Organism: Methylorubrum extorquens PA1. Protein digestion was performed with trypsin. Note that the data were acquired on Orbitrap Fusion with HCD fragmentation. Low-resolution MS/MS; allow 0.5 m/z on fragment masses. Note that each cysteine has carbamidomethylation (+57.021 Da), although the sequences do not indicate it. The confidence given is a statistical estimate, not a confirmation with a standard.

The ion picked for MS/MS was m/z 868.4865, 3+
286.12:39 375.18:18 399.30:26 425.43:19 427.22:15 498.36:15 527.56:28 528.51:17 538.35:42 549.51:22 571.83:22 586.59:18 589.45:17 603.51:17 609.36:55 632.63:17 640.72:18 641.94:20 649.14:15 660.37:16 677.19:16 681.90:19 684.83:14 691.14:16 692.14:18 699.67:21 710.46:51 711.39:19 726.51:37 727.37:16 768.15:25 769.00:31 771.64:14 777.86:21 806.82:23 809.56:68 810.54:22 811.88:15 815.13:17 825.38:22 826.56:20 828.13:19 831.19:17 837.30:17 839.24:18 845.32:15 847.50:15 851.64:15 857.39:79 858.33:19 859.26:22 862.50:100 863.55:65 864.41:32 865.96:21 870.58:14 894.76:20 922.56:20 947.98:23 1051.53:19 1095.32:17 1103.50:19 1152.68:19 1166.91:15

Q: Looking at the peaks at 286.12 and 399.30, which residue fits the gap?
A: The distance between the peaks is 113.18, which fits the residue mass of leucine or isoleucine (L/I), 113.08.

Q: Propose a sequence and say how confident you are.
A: AVDIVGQDRLVTLATEIVTAYVTR - firm, 99%

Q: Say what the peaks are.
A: y3 at 375.18, y4 at 538.35, y5 at 609.36, y6 at 710.46, y7 at 809.56, y8 at 922.56, y9 at 1051.53, y10 at 1152.68, y14++ at 769.00, y20++ at 1103.50, b3 at 286.12, b4 at 399.30, b5 at 498.36, b13++ at 691.14, b14++ at 726.51, b13-H2O++ at 681.90, parent-H2O+++ at 862.50, y6 isotope at 711.39, y7 isotope at 810.54

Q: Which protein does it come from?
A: MucR family transcriptional regulator (KEC54_00640, A0AAX3WF34), residues 2 to 25.

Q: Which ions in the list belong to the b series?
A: b3, b4, b5, b13 and b14.

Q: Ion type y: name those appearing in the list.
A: y3, y4, y5, y6, y7, y8, y9, y10, y14 and y20.